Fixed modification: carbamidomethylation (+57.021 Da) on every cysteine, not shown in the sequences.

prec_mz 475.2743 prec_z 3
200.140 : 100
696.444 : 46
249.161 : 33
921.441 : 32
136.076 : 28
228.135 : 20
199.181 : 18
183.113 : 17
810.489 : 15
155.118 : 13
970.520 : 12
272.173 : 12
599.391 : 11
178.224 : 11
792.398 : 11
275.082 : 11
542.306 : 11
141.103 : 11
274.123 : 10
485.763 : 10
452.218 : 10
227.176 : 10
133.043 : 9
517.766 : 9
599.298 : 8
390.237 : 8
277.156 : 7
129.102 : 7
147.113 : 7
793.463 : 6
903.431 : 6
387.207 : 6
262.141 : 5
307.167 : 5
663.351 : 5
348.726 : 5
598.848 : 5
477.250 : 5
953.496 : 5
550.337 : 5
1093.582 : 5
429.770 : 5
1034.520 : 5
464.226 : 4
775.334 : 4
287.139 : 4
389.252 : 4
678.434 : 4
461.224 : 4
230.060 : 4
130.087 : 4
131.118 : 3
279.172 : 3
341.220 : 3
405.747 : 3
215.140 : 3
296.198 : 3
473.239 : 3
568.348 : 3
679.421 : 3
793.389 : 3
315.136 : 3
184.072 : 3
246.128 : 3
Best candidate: NIILCNPPINKK (confidence 0.99)
Molecular formula: C63H110N18O17S
Theoretical neutral mass: 1422.8017 Da
Precursor mass error: -0.4 ppm
Share of listed intensity explained: 54%
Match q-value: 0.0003
Stretches of unproven order: N1-I2, P8-I9, N10-K11
Assigned peaks:
mz,ion
200.140,a(2)+
696.444,y(6)+
228.135,b(2)+
199.181,internal-II-CO
810.489,y(7)+
970.520,y(8)+
599.391,y(5)+
275.082,internal-CN
542.306,y(9)++
274.123,internal-LC
485.763,y(8)++
227.176,internal-II
133.043,immonium C(cam)
129.102,y(1)-H2O+
147.113,y(1)+
793.463,y(7)-NH3+
387.207,internal-ILC
348.726,y(6)++
598.848,y(10)++
477.250,y(8)-NH3++
953.496,y(8)-NH3+
550.337,internal-PPINK
389.252,y(3)+
130.087,y(1)-NH3+
341.220,b(3)+
405.747,y(7)++
679.421,y(6)-NH3+
246.128,internal-LC-CO

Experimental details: Species: Plasmodium berghei ANKA. The sample: strain: ANKA. The enzyme used for digestion was trypsin. These spectra were measured on Orbitrap Fusion Lumos.